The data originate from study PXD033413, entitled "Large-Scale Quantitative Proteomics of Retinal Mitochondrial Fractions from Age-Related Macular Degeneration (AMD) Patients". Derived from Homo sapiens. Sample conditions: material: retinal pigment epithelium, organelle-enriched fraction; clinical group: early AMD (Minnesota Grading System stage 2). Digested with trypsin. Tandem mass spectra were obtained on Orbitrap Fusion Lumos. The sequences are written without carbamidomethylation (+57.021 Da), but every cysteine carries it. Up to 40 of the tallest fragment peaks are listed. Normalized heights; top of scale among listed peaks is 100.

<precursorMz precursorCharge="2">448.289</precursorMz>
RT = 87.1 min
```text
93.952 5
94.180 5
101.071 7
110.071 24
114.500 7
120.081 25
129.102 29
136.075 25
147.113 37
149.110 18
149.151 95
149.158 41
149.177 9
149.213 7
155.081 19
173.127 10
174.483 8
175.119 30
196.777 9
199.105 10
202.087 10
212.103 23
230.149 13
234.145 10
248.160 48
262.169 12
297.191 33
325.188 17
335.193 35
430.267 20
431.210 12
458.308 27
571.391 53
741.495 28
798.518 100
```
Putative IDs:
1. PGGILAVLR, probability 0.99
Theoretical neutral mass: 894.5651 Da | Bonds covered: 6 of 8 | Protein match: Catechol O-methyltransferase domain-containing protein 1 (COMTD1, Q86VU5) | Position in protein: 204-212 | Organism: Homo sapiens | Order taken from the database: A6-L8
Annotated peaks: {"155.081": "b(2)+", "175.119": "y(1)+", "212.103": "b(3)+", "297.191": "a(4)+", "325.188": "b(4)+", "458.308": "y(4)+", "571.391": "y(5)+", "741.495": "y(7)+", "798.518": "y(8)+"}